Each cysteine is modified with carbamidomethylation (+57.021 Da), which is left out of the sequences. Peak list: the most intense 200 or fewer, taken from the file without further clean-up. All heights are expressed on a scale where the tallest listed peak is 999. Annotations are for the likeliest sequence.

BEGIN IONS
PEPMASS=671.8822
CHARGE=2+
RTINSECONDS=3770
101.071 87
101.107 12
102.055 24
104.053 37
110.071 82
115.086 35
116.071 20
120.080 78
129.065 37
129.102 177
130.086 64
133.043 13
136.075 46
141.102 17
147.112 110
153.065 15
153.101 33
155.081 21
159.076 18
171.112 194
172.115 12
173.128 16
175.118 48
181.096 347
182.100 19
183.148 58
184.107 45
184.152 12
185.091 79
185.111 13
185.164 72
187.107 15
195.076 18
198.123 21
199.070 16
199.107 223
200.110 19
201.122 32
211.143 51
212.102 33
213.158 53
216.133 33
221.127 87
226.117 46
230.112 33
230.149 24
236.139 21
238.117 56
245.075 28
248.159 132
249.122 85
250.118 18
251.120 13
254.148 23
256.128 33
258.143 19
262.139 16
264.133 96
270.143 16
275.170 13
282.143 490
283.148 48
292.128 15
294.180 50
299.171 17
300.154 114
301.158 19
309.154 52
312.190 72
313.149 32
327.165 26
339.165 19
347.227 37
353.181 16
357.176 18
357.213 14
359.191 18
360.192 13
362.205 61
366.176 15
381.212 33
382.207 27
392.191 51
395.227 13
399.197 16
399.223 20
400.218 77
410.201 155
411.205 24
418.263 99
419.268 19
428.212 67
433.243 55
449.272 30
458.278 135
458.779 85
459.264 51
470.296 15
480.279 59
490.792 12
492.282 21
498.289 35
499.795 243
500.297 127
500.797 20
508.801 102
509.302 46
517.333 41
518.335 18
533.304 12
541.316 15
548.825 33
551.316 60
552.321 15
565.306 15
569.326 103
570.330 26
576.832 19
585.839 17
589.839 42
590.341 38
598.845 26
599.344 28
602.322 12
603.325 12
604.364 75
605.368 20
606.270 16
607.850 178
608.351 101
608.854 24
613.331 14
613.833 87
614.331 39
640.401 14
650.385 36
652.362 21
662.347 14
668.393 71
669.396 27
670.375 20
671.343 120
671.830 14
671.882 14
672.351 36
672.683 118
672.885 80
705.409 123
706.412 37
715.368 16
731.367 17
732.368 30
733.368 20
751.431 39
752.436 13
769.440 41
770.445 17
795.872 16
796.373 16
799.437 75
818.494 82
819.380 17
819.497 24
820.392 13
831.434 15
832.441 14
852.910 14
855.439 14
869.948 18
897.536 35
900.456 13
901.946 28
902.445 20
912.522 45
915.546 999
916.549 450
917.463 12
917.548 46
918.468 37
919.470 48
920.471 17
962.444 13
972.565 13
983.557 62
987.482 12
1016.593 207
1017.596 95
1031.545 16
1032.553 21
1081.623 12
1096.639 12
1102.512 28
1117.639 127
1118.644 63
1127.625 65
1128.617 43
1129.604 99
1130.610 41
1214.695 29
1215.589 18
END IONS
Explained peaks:
147.112 → y1+ +K
248.159 → y2+ +T
347.227 → y3+ +V
418.263 → y4+ +A
517.333 → y5+ +V
604.364 → y6+ +S
705.409 → y7+ +T
818.494 → y8+ +L
915.546 → y9+ +P
458.278 → y9++
1016.593 → y10+ +T
508.801 → y10++
1117.639 → y11+ +T
1214.695 → y12+ +P
607.850 → y12++
129.065 → b2+ +GA
226.117 → b3+ +P
327.165 → b4+ +T
428.212 → b5+ +T
129.102 → y1-H2O+
130.086 → y1-NH3+
230.149 → y2-H2O+
897.536 → y9-H2O+
449.272 → y9-H2O++
499.795 → y10-H2O++
598.845 → y12-H2O++
309.154 → b4-H2O+
410.201 → b5-H2O+
101.071 → a2+
198.123 → a3+
299.171 → a4+
400.218 → a5+
671.882 → precursor++
171.112 → int. VA
173.128 → int. VT-CO
181.096 → int. PT-H2O
183.148 → int. PL-CO
187.107 → int. SV
199.107 → int. PT
201.122 → int. VT
211.143 → int. PL
258.143 → int. SVA
270.143 → int. APT
282.143 → int. PTT-H2O
294.180 → int. TPL-H2O
300.154 → int. PTT
312.190 → int. TPL
357.213 → int. SVAV
359.191 → int. TSVA
399.223 → int. PLTS
498.289 → int. PLTSV
569.326 → int. PLTSVA
101.107 → imm. K
172.115 → int. VA 13C
182.100 → int. PT-H2O 13C
184.152 → int. PL-CO 13C
200.110 → int. PT 13C
283.148 → int. PTT-H2O 13C
301.158 → int. PTT 13C
411.205 → b5-H2O+ 13C
419.268 → y4+ 13C
458.779 → y9++ 13C
500.297 → y10-H2O++ 13C
500.797 → y10-H2O++ 13C2
509.302 → y10++ 13C
518.335 → y5+ 13C
570.330 → int. PLTSVA 13C
599.344 → y12-H2O++ 13C
605.368 → y6+ 13C
608.351 → y12++ 13C
608.854 → y12++ 13C2
706.412 → y7+ 13C
819.497 → y8+ 13C
916.549 → y9+ 13C
917.548 → y9+ 13C2
1017.596 → y10+ 13C
1118.644 → y11+ 13C
Best candidate: GAPTTPLTSVAVTK
Match confidence: firm
Other candidates: none found
Mods: none
Matched intensity: 63%
Bond coverage: 12 of 13
From protein: aldehyde dehydrogenase (NAD(+)) (ALDH7A1, A0A671URL5)
Protein's organism: Sparus aurata
Measured neutral mass: 1341.750 Da

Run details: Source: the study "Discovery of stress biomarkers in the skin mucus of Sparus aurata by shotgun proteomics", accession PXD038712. Organism: Sparus aurata. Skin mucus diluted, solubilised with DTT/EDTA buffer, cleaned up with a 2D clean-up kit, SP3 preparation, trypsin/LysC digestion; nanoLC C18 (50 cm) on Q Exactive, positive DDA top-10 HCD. Recorded for this sample: material: skin mucus; treatment: hypoxia. Digestion of the proteins employed trypsin. Data were collected on Q Exactive.